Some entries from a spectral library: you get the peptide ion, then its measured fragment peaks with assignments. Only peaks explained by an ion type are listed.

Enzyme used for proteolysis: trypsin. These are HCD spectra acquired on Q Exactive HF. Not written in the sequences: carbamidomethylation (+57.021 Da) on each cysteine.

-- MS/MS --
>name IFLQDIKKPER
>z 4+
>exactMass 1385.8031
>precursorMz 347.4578
| Peak m/z | Relative intensity | Ion |
| :-: | :-: | :-: |
| 120.081 | 100 | imm(F) |
| 175.119 | 14 | y1+ |
| 233.165 | 27 | a2+ |
| 244.092 | 7 | internal-QD |
| 257.500 | 5 | y6+++ |
| 261.159 | 7 | b2+ |
| 329.205 | 8 | y5++ |
| 357.176 | 8 | internal-LQD |
| 385.745 | 9 | y6++ |
| 401.213 | 29 | y3+ |
| 443.261 | 10 | y7++ |
| 498.286 | 19 | y8-H2O++ |
| 498.778 | 29 | y8-NH3++ |
| 507.290 | 19 | y8++ |
| 529.308 | 16 | y4+ |
| 563.831 | 21 | y9++ |
| 657.404 | 10 | y5+ |
| 770.489 | 5 | y6+ |
| 885.509 | 5 | y7+ |
Est. probability: 0.99

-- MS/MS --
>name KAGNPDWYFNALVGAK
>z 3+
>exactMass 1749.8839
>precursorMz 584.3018
| Peak m/z | Relative intensity | Ion |
| :-: | :-: | :-: |
| 120.081 | 79 | b3-H2O++ |
| 129.102 | 21 | y1-H2O+ |
| 130.086 | 6 | y1-NH3+ |
| 136.075 | 100 | imm(Y) |
| 147.112 | 10 | y1+ |
| 159.091 | 68 | imm(W) |
| 186.087 | 5 | internal-NA |
| 213.087 | 10 | internal-PD |
| 218.149 | 6 | y2+ |
| 262.118 | 6 | internal-FN |
| 275.171 | 29 | y3+ |
| 283.143 | 7 | b6-H2O++ |
| 299.172 | 9 | internal-NAL |
| 333.154 | 13 | internal-FNA |
| 354.176 | 17 | b4-NH3+ |
| 371.207 | 17 | b4+ |
| 374.239 | 30 | y4+ |
| 399.167 | 8 | internal-PDW |
| 487.325 | 19 | y5+ |
| 558.360 | 24 | y6+ |
| 655.378 | 6 | y7-NH3+ |
| 672.404 | 43 | y7+ |
| 741.366 | 4 | a7+ |
| 752.341 | 4 | b7-NH3+ |
| 769.363 | 42 | b7+ |
| 802.445 | 7 | y8-NH3+ |
| 819.472 | 47 | y8+ |
| 932.426 | 22 | b8+ |
| 982.534 | 15 | y9+ |
Est. probability: 0.99

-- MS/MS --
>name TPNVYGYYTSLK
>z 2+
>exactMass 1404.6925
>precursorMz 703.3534
| Peak m/z | Relative intensity | Ion |
| :-: | :-: | :-: |
| 129.102 | 27 | y1-H2O+ |
| 130.086 | 17 | y1-NH3+ |
| 136.075 | 57 | imm(Y) |
| 147.113 | 32 | y1+ |
| 171.113 | 42 | a2+ |
| 184.107 | 6 | internal-PN-CO |
| 186.123 | 33 | internal-NV-CO |
| 199.107 | 52 | b2+ |
| 212.103 | 55 | internal-PN |
| 214.118 | 10 | internal-NV |
| 260.196 | 11 | y2+ |
| 295.140 | 8 | b3-H2O+ |
| 311.171 | 27 | internal-PNV |
| 313.150 | 29 | b3+ |
| 347.228 | 21 | y3+ |
| 384.156 | 9 | internal-YGY |
| 384.224 | 26 | a4+ |
| 412.218 | 22 | b4+ |
| 448.277 | 22 | y4+ |
| 611.340 | 19 | y5+ |
| 652.830 | 9 | y11++ |
| 774.402 | 12 | y6+ |
| 795.368 | 6 | b7+ |
| 831.424 | 64 | y7+ |
| 976.478 | 6 | y8-H2O+ |
| 994.486 | 100 | y8+ |
| 1093.554 | 28 | y9+ |
| 1207.600 | 31 | y10+ |
Est. probability: 0.99

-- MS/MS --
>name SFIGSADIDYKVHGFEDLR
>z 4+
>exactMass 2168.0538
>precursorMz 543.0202
| Peak m/z | Relative intensity | Ion |
| :-: | :-: | :-: |
| 120.081 | 42 | imm(F) |
| 136.075 | 21 | imm(Y) |
| 175.119 | 31 | y1+ |
| 207.113 | 100 | a2+ |
| 235.107 | 26 | b2+ |
| 258.144 | 15 | internal-IGS |
| 274.102 | 12 | internal-SAD |
| 288.203 | 58 | y2+ |
| 632.324 | 12 | y10++ |
| 689.843 | 15 | y11++ |
| 736.361 | 18 | y6+ |
| 873.422 | 26 | y7+ |
| 911.449 | 13 | y16++ |
| 972.481 | 13 | y8+ |
Est. probability: 0.99

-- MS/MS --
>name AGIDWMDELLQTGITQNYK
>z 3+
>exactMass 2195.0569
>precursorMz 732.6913
| Peak m/z | Relative intensity | Ion |
| :-: | :-: | :-: |
| 129.102 | 20 | y1-H2O+ |
| 130.085 | 13 | y1-NH3+ |
| 136.076 | 36 | imm(Y) |
| 147.113 | 22 | y1+ |
| 159.091 | 30 | imm(W) |
| 230.114 | 25 | internal-QT |
| 242.150 | 29 | b3+ |
| 245.076 | 18 | internal-DE |
| 274.119 | 14 | internal-DW-CO |
| 302.112 | 21 | internal-DW |
| 310.176 | 16 | y2+ |
| 344.156 | 14 | internal-TQN |
| 357.177 | 31 | b4+ |
| 358.159 | 22 | internal-DEL |
| 376.117 | 20 | internal-MDE |
| 424.217 | 29 | y3+ |
| 517.766 | 21 | y9-H2O++ |
| 535.253 | 18 | y4-NH3+ |
| 552.276 | 24 | y4+ |
| 653.324 | 100 | y5+ |
| 766.407 | 28 | y6+ |
| 823.430 | 92 | y7+ |
| 918.364 | 45 | b8+ |
| 924.477 | 89 | y8+ |
| 1031.449 | 39 | b9+ |
| 1035.510 | 41 | y9-NH3+ |
| 1052.530 | 29 | y9+ |
Est. probability: 0.99